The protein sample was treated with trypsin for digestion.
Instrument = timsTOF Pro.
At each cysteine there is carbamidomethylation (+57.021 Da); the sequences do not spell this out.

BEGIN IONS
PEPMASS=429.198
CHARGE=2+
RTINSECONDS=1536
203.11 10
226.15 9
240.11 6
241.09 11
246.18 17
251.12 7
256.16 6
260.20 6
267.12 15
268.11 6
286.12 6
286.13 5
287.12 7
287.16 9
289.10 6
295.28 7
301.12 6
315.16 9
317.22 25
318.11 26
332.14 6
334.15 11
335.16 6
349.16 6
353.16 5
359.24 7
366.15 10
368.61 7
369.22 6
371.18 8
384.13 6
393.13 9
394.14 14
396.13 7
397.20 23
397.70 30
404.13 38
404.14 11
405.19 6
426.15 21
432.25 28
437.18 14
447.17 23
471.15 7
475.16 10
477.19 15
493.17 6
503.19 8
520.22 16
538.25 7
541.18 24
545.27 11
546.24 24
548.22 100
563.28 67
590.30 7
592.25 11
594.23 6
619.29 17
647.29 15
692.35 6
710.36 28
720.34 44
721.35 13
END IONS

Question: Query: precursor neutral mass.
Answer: Subtract 1.00728 from the m/z and multiply the result by 2: 856.381 Da.

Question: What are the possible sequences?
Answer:
1. M[Oxidation]FMDAVK	0.99

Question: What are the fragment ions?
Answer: b5-CH4SO 548.22 | y5 563.28 | y4 432.25 | y6 710.36 | internal MDA 318.11 | y3 317.22 | b4 541.18 | p-CH4SO++ 397.20 | b3 426.15 | y2 246.18 | b6-CH4SO 647.29 | a2 267.12 | internal FMD 394.14 | y5-H2O 545.27 | y6-H2O 692.35